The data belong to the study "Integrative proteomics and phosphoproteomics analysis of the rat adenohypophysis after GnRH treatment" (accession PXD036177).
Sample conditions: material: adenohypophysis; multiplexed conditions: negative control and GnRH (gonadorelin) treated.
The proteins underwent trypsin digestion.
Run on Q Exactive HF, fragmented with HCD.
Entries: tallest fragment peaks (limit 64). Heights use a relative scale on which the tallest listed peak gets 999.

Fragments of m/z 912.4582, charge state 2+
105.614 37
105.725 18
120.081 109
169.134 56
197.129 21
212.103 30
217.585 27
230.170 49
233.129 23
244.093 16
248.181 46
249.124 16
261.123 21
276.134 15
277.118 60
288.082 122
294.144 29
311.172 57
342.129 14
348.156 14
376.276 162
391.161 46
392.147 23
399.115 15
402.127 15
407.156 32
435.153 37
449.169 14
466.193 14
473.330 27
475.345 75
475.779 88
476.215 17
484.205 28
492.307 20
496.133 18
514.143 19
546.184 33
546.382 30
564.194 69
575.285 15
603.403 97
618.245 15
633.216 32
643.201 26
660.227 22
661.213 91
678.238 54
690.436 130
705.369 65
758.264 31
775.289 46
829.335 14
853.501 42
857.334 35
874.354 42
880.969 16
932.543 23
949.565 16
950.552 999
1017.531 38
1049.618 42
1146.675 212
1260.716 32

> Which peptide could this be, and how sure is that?
#1 DGDFENPVPYSGAVK[+229.1629], 99%

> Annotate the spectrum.
y_7 (950.552), y_9 (1146.675), y_1 (376.276), y_5 (690.436), b_3 (288.082), immonium F (120.081), y_4 (603.403), b_6-NH3 (661.213), y_7^2 (475.779), y_2 (475.345), b_5 (564.194), internal-FE (277.118), internal-NPV (311.172), internal-PV-CO (169.134), b_6 (678.238), tag ion (230.170), internal-FEN (391.161), b_7 (775.289), b_8 (874.354), y_6 (853.501), y_8 (1049.618), b_4 (435.153), b_8-NH3 (857.334), b_5-H2O (546.184), a_4 (407.156), y_10 (1260.716), b_7-NH3 (758.264), y_3 (546.382), internal-NP (212.103), y_7-H2O (932.543), internal-PY-CO (233.129), internal-DFE (392.147), b_6-H2O (660.227), internal-PV (197.129), internal-PY (261.123), internal-PYSGA (476.215), internal-FE-CO (249.124), internal-EN (244.093), internal-PYSGAV (575.285), internal-PYS (348.156), internal-GDFE (449.169)

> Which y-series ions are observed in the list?
y1, y2, y3, y4, y5, y6, y7, y8, y9 and y10.

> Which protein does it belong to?
Endoplasmic reticulum resident protein 29 (Erp29, P52555), residues 123 to 137.

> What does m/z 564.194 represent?
m/z 564.194 corresponds to b_5, i.e. the first 5 residues (DGDFE), charge 1+.

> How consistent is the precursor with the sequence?
The theoretical value, m/z 912.4543, yields a relative error of +4.3 ppm.